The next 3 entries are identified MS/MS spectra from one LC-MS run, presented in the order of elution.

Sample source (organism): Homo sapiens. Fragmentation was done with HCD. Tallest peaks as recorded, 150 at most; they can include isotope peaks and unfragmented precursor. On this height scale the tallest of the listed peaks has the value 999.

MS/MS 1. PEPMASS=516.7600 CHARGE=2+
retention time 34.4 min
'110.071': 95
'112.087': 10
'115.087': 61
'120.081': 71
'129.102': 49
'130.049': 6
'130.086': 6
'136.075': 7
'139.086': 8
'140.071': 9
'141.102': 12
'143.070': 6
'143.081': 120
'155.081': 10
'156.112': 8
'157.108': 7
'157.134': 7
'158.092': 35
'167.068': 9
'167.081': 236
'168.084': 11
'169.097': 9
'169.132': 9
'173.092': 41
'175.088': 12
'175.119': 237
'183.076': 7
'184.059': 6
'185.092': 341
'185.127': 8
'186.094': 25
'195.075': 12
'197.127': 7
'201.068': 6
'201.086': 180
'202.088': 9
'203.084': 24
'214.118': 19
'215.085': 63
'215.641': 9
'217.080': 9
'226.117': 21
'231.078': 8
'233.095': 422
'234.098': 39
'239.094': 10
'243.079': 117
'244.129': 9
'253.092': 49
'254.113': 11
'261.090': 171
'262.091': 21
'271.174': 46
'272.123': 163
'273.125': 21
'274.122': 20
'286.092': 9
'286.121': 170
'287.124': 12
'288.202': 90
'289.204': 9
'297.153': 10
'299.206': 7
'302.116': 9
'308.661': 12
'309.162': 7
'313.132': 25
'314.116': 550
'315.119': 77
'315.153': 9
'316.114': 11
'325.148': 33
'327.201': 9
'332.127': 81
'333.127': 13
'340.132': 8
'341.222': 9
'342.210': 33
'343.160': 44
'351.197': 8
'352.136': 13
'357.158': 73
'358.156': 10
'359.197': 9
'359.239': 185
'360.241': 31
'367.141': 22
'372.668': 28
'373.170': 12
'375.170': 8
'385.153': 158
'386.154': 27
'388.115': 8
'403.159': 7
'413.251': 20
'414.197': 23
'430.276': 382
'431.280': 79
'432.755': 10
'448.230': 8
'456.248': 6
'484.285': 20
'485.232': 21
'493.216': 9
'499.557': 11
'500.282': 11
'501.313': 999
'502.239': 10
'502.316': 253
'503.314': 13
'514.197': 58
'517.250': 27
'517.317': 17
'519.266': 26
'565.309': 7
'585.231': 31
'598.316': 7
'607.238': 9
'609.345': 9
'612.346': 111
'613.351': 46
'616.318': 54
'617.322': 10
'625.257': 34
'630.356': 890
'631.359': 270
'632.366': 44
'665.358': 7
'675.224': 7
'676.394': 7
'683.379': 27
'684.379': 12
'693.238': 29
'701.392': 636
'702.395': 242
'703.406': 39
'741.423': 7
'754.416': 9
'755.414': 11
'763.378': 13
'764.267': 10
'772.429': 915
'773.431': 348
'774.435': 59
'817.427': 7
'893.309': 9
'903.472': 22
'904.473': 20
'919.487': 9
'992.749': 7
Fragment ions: 175.119 y1+, 288.202 y2+, 359.239 y3+, 430.276 y4+, 501.313 y5+, 630.356 y6+, 701.392 y7+, 351.197 y7++, 772.429 y8+, 903.472 y9+, 261.090 b2+, 332.127 b3+, 403.159 b4+, 157.108 y1-H2O+, 158.092 y1-NH3+, 271.174 y2-NH3+, 342.210 y3-NH3+, 413.251 y4-NH3+, 484.285 y5-NH3+, 612.346 y6-H2O+, 683.379 y7-H2O+, 754.416 y8-H2O+, 243.079 b2-H2O+, 314.116 b3-H2O+, 385.153 b4-H2O+, 514.197 b5-H2O+, 585.231 b6-H2O+, 233.095 a2+, 375.170 a4+, 115.087 int AA-CO, 143.081 int AA, 157.134 int AL-CO, 173.092 int AE-CO, 175.088 int MA-CO, 183.076 int AE-H2O, 185.127 int AL, 201.086 int AE, 203.084 int MA, 214.118 int AAA, 254.113 int AAE-H2O, 272.123 int AAE, 274.122 int MAA, 327.201 int AAAL, 343.160 int AAEA, 112.087 R-NH3 immonium, 202.088 int AE isotope, 234.098 a2+ isotope, 262.091 b2+ isotope, 273.125 int AAE isotope, 289.204 y2+ isotope, 315.119 b3-H2O+ isotope, 333.127 b3+ isotope, 360.241 y3+ isotope, 386.154 b4-H2O+ isotope, 431.280 y4+ isotope, 502.316 y5+ isotope, 613.351 y6-H2O+ isotope, 631.359 y6+ isotope, 632.366 y6+ 2nd isotope, 684.379 y7-H2O+ isotope, 702.395 y7+ isotope, 773.431 y8+ isotope, 774.435 y8+ 2nd isotope, 904.473 y9+ isotope
Proposed peptides: {"EMAAEAAALR": "secure, 99%"}
Formula: C42H73N13O15S | Calculated monoisotopic mass: 1031.5070 Da | Intensity explained: 80% | Bonds covered: 9 of 9

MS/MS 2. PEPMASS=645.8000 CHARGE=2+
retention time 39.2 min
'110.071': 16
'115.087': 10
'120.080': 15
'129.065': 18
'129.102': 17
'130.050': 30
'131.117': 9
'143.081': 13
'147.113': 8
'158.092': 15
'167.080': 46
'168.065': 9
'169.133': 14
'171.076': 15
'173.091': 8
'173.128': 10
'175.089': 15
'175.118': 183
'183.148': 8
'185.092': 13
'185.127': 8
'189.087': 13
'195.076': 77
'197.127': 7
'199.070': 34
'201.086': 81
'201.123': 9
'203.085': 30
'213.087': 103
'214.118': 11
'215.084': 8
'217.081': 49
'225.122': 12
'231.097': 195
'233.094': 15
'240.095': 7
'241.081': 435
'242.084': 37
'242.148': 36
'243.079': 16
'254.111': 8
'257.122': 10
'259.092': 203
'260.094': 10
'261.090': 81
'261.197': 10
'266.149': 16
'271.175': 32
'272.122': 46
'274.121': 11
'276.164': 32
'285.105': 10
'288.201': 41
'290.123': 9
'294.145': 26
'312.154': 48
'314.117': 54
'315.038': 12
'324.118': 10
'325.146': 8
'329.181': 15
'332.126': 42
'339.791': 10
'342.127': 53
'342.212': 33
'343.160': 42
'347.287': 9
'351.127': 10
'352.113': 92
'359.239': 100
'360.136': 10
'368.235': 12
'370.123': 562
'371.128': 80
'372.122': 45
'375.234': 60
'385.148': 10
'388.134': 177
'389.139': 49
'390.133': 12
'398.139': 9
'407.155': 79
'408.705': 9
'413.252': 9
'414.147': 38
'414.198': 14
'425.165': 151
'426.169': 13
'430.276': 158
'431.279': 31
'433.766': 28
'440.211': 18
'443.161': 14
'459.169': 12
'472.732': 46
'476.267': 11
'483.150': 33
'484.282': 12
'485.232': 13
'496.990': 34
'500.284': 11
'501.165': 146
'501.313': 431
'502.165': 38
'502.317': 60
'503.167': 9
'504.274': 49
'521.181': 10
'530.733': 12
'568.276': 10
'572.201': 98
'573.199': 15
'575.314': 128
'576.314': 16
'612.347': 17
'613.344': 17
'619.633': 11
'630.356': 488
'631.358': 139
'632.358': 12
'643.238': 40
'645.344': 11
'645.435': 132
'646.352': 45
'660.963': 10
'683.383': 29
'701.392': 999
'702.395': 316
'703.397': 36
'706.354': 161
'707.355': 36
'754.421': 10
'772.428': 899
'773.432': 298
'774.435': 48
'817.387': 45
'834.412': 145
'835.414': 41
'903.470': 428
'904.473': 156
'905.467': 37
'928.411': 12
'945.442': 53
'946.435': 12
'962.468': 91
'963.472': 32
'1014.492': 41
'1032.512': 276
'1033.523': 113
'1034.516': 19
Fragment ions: 175.118 y1+, 288.201 y2+, 359.239 y3+, 430.276 y4+, 501.313 y5+, 630.356 y6+, 701.392 y7+, 772.428 y8+, 903.470 y9+, 1032.512 y10+, 259.092 b2+, 388.134 b3+, 158.092 y1-NH3+, 271.175 y2-NH3+, 342.212 y3-NH3+, 413.252 y4-NH3+, 484.282 y5-NH3+, 612.347 y6-H2O+, 683.383 y7-H2O+, 754.421 y8-H2O+, 1014.492 y10-H2O+, 241.081 b2-H2O+, 370.123 b3-H2O+, 501.165 b4-H2O+, 572.201 b5-H2O+, 643.238 b6-H2O+, 231.097 a2+, 360.136 a3+, 115.087 int AA-CO, 143.081 int AA, 173.091 int AE-CO, 175.089 int MA-CO, 185.127 int AL, 201.086 int AE, 203.085 int MA, 214.118 int AAA, 233.094 int EM-CO, 243.079 int EM-H2O, 254.111 int AAE-H2O, 261.090 int EM, 272.122 int AAE, 274.121 int MAA, 314.117 int EMA-H2O, 332.126 int EMA, 343.160 int AAEA, 372.122 int EEM-H2O, 390.133 int EEM, 242.084 b2-H2O+ isotope, 260.094 b2+ isotope, 371.128 b3-H2O+ isotope, 389.139 b3+ isotope, 431.279 y4+ isotope, 502.165 b4-H2O+ isotope, 502.317 y5+ isotope, 503.167 b4-H2O+ 2nd isotope, 573.199 b5-H2O+ isotope, 631.358 y6+ isotope, 632.358 y6+ 2nd isotope, 702.395 y7+ isotope, 703.397 y7+ 2nd isotope, 773.432 y8+ isotope, 774.435 y8+ 2nd isotope, 904.473 y9+ isotope, 1033.523 y10+ isotope
Proposed peptides: {"EEEMAAEAAALR": "secure, 99%"}
Formula: C52H87N15O21S | Calculated monoisotopic mass: 1289.5922 Da | Intensity explained: 75% | Bonds covered: 10 of 11

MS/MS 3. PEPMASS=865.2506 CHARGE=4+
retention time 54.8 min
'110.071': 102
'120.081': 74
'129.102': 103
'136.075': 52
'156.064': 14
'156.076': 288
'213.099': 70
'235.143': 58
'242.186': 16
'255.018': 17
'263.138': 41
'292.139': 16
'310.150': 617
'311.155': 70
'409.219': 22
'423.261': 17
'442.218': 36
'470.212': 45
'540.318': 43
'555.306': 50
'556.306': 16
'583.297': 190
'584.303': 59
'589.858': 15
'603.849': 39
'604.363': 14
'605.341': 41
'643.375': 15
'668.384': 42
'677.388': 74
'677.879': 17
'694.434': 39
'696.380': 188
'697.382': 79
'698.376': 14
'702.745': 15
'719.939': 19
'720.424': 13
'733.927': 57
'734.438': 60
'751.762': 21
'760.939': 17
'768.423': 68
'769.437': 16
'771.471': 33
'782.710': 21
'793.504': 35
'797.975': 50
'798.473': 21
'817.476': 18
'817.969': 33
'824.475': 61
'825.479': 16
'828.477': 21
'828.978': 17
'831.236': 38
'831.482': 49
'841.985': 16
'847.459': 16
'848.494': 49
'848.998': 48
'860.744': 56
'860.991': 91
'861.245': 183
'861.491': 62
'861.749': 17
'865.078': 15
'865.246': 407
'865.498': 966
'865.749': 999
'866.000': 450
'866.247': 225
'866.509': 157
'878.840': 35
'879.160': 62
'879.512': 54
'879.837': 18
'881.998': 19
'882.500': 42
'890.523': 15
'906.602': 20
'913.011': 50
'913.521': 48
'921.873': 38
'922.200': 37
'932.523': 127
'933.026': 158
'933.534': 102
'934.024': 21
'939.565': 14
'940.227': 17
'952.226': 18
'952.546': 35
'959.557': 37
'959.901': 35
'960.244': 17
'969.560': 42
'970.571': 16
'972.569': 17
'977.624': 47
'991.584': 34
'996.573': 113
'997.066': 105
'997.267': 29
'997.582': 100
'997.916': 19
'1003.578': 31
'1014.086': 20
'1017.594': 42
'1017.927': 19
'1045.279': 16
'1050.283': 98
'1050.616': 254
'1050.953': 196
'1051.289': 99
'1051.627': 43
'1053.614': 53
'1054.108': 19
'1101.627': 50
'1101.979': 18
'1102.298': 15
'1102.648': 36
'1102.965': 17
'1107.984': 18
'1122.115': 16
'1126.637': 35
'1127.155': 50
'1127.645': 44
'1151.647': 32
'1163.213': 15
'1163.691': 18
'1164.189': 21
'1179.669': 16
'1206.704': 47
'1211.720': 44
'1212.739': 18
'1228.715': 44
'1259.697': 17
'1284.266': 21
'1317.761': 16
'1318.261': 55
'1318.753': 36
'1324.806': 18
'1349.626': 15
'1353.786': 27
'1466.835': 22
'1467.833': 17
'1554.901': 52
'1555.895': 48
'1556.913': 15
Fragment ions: 156.076 y1+, 213.099 y2+, 310.150 y3+, 409.219 y4+, 605.341 y6+, 1003.578 y9+, 1102.648 y10+, 760.939 y14++, 817.476 y15++, 881.998 y16++, 932.523 y17++, 996.573 y18++, 1126.637 y20++, 1317.761 y24++, 878.840 y24+++, 828.477 y30++++, 470.212 b4+, 583.297 b5+, 696.380 b6+, 824.475 b7+, 1206.704 b11+, 603.849 b11++, 1353.786 b12+, 677.388 b12++, 1466.835 b13+, 733.927 b13++, 797.975 b14++, 848.494 b15++, 913.011 b16++, 969.560 b17++, 1122.115 b20++, 1050.283 b28+++, 1101.627 b30+++, 292.139 y3-H2O+, 1554.901 y28-NH3++, 668.384 b12-H2O++, 442.218 a4+, 555.306 a5+, 860.744 prec-H2O++++, 860.991 prec-NH3++++, 865.246 prec++++, 242.186 int IK, 643.375 int PSVVFL, 110.071 H immonium, 120.081 F immonium, 311.155 y3+ isotope, 556.306 a5+ isotope, 584.303 b5+ isotope, 697.382 b6+ isotope, 798.473 b14++ isotope, 825.479 b7+ isotope, 848.998 b15++ isotope, 861.245 prec-NH3++++ isotope, 861.491 prec-NH3++++ 2nd isotope, 861.749 prec-NH3++++ 3rd isotope, 865.498 prec++++ isotope, 865.749 prec++++ 2nd isotope, 866.000 prec++++ 3rd isotope, 913.521 b16++ isotope, 933.026 y17++ isotope, 933.534 y17++ 2nd isotope, 1050.616 b28+++ isotope, 1050.953 b28+++ 2nd isotope, 1051.289 b28+++ 3rd isotope, 1467.833 b13+ isotope
Proposed peptides: {"FGQHLIKPSVVFLKTELSFALVNRKPVVPGH": "secure, 99%"}
Formula: C164H261N43O39 | Calculated monoisotopic mass: 3456.9762 Da | Intensity explained: 71% | Bonds covered: 20 of 30